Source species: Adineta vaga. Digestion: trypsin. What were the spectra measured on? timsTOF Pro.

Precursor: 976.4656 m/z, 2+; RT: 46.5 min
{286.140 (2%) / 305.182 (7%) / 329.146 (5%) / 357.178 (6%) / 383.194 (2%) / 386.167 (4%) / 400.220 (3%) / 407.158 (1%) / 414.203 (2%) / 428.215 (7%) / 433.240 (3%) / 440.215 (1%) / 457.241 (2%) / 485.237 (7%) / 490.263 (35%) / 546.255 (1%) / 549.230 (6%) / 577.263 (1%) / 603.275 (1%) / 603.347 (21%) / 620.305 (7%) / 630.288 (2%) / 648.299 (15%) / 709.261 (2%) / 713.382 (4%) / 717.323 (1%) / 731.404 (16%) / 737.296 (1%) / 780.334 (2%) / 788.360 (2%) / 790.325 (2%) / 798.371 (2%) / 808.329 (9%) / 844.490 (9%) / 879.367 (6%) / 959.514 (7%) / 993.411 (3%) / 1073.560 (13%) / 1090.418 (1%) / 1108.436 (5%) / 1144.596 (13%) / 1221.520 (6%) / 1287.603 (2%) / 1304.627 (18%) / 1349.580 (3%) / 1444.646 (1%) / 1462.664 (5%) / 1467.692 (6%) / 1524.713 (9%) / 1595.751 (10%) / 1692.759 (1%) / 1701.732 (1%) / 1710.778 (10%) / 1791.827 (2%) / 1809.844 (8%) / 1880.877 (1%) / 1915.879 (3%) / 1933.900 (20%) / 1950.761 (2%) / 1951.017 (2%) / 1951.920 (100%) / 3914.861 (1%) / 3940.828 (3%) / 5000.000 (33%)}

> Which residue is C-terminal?
Lysine, symbol K.

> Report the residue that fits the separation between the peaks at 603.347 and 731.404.
Gap of 128.057 observed, consistent with residue mass 128.059 for glutamine (Q).

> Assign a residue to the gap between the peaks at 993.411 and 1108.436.
Gap: 115.025 | Match: aspartate (D) | Residue mass: 115.027

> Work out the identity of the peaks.
305.182 is y3, 433.240 is y4, 490.263 is y5, 603.347 is y6, 731.404 is y7, 844.490 is y8, 959.514 is y9, 1073.560 is y10, 1144.596 is y11, 1304.627 is y12, 1467.692 is y13, 1524.713 is y14, 1595.751 is y15, 798.371 is y15²⁺, 1710.778 is y16, 1809.844 is y17, 1880.877 is y18, 357.178 is b4, 428.215 is b5, 485.237 is b6, 648.299 is b7, 808.329 is b8, 879.367 is b9, 993.411 is b10, 1108.436 is b11, 1221.520 is b12, 1349.580 is b13, 1462.664 is b14, 1287.603 is y12-NH3, 1692.759 is y16-H2O, 1791.827 is y17-H2O, 630.288 is b7-H2O, 790.325 is b8-H2O, 1090.418 is b11-H2O, 1444.646 is b14-H2O, 400.220 is a5, 457.241 is a6, 620.305 is a7, 780.334 is a8, 1951.920 is p, 286.140 is internal AVD, 407.158 is internal DAGY

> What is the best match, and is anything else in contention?
AAVDAGYC[+57.0215]ANDLQIGQTGK - 0.99

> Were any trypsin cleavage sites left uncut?
None.

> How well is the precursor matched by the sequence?
m/z (calc) = 976.4625; error = +3.1 ppm.